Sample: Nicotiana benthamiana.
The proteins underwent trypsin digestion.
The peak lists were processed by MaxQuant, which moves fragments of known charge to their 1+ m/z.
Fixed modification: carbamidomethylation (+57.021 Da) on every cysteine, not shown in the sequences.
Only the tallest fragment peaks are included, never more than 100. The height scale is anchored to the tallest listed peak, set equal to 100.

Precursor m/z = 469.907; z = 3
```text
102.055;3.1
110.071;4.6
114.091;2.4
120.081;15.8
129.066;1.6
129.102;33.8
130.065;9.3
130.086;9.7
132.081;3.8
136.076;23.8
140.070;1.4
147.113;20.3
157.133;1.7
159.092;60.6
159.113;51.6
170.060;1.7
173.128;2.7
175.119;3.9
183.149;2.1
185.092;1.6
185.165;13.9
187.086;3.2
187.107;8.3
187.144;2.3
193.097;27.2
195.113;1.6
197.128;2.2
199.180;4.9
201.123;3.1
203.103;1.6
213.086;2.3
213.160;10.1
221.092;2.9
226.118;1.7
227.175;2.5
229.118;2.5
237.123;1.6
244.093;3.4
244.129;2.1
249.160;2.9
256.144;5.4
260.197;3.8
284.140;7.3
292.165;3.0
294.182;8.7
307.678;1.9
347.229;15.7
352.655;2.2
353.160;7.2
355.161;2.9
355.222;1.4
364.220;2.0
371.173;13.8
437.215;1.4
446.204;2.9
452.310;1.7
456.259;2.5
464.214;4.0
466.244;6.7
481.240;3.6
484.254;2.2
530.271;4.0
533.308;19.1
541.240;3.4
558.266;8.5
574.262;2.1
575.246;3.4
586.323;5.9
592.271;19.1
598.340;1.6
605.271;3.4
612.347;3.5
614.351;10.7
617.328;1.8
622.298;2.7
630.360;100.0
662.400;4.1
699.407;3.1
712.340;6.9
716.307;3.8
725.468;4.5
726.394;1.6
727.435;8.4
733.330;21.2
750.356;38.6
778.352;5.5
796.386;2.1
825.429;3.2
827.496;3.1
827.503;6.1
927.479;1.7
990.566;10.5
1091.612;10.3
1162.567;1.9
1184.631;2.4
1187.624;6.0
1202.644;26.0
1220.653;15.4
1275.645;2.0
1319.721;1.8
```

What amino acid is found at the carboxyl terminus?
Lysine, i.e. K.

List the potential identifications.
GYKDQWPWSIK
ID confidence: 0.99

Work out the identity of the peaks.
y1 (147.113); y2 (260.197); y3 (347.229); y4 (533.308); y5 (630.360); y8²⁺ (530.271); y9 (1187.624); b2 (221.092); b4 (464.214); b5 (592.271); b6 (778.352); y1-H2O (129.102); y1-NH3 (130.086); y5-H2O (612.347); y7-NH3 (927.479); b4-H2O (446.204); b5-H2O (574.262); b5-NH3 (575.246); b10-H2O²⁺ (622.298); a2 (193.097); a6 (750.356); int(SI-CO) (173.128); int(SI) (201.123); int(DQ) (244.093); int(KD) (244.129); int(WP-CO) (256.144); int(WP) (284.140); int(YK) (292.165); int(PWS-H2O) (353.160); int(PWS) (371.173); int(PWSI) (484.254); int(KDQW) (558.266); imm. Y (136.076); imm. W (159.092)